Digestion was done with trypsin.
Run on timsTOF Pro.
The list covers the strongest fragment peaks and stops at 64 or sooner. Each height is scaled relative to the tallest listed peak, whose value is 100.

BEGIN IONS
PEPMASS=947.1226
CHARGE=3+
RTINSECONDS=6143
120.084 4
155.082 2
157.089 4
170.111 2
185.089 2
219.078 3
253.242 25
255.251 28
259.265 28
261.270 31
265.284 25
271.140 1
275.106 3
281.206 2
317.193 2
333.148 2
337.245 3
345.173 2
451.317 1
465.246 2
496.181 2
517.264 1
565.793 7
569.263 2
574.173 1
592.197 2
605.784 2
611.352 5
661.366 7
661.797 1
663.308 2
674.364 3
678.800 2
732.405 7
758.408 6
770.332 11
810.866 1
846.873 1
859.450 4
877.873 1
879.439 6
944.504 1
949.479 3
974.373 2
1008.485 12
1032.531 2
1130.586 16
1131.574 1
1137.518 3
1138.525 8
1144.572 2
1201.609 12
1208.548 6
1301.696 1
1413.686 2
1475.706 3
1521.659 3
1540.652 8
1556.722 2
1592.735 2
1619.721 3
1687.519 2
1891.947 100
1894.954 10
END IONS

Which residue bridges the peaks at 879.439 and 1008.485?
Subtraction gives 129.046, which matches the residue mass of glutamate (E) (129.043).

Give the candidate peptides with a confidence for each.
[+304.2071]-C[+57.0215]PVAM[+15.9949]EEADDTVAPSSTFC[+57.0215]K[+304.2071], 0.99

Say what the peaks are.
y1+ = 451.317 | b1+ = 465.246 | int. STFC[+57.0215] = 496.181 | y6++ = 517.264 | y7++ = 565.793 | y2+ = 611.352 | b3+ = 661.366 | b4+ = 732.405 | y3+ = 758.408 | y4+ = 859.450 | b5+ = 879.439 | b6+ = 1008.485 | y7+ = 1130.586 | b7+ = 1137.518 | y8+ = 1201.609 | b8+ = 1208.548 | b11-H2O+ = 1521.659

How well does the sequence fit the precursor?
The m/z calculates to 947.1196, so the error is +3.1 ppm.

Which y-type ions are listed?
y1, y2, y3, y4, y6, y7 and y8.